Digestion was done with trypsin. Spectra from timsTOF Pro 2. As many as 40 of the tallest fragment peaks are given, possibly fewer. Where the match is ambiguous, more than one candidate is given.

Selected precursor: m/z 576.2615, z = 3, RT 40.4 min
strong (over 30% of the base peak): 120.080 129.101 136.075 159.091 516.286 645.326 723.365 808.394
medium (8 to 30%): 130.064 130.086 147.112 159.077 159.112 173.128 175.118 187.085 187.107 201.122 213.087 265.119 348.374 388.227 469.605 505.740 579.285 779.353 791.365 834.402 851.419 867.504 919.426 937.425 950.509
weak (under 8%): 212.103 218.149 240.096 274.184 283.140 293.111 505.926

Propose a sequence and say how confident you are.
- GTDQTTWEYEQNVR (secure)

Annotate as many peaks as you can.
136.08 -> imm(Y), 159.08 -> b(2), 159.09 -> imm(W), 175.12 -> y(1), 265.12 -> EY-CO internal, 274.18 -> y(2), 293.11 -> EY internal, 388.23 -> y(3), 516.29 -> y(4), 645.33 -> y(5), 791.37 -> y(6)-NH3, 808.39 -> y(6), 919.43 -> y(7)-H2O, 937.43 -> y(7)

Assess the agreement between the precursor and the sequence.
The computed m/z is 576.2604; the error is therefore +1.9 ppm.

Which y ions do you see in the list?
y1, y2, y3, y4, y5, y6 and y7.

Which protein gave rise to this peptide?
Chromosome undetermined scaffold_1, whole genome shotgun sequence (GSPATT00000301001, Q6BG04), residues 38 to 51.

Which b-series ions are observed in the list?
b2.